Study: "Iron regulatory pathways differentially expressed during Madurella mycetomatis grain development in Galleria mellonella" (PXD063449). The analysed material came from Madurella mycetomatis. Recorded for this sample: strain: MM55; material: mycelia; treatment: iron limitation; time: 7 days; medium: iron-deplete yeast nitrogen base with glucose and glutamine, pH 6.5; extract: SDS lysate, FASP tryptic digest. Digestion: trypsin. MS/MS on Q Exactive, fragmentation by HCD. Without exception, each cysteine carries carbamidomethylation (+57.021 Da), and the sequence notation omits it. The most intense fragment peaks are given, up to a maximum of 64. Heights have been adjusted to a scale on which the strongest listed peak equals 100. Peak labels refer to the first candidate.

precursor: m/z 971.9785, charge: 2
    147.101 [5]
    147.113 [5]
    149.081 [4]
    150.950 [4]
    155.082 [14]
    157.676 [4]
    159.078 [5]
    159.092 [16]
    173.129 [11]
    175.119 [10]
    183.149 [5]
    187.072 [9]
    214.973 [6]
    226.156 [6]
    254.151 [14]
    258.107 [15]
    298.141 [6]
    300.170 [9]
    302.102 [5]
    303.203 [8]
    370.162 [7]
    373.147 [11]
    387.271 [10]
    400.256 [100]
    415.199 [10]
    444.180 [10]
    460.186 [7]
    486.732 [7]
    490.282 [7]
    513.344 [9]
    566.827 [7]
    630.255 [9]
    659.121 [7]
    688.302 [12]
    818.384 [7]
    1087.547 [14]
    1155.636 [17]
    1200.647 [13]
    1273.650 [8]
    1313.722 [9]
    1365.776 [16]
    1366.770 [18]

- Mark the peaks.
  - 147.11: y1
- 155.08: internal PG
- 159.08: internal AD-CO
- 159.09: imm W
- 187.07: internal AD
- 254.15: internal PGV
- 258.11: b3
- 300.17: internal WL
- 302.10: internal DAD
- 303.20: y3
- 400.26: y4
- 415.20: internal DWL
- 444.18: b5
- 513.34: y5
- 630.26: b6
- 1087.55: y10
- 1200.65: y11
- 1313.72: y12

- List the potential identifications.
  AADADWLIGEDCLLPGVK, probability 99%

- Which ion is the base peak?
  Peak m/z 400.256 -> y4: the last 4 residues (PGVK), charge 1+.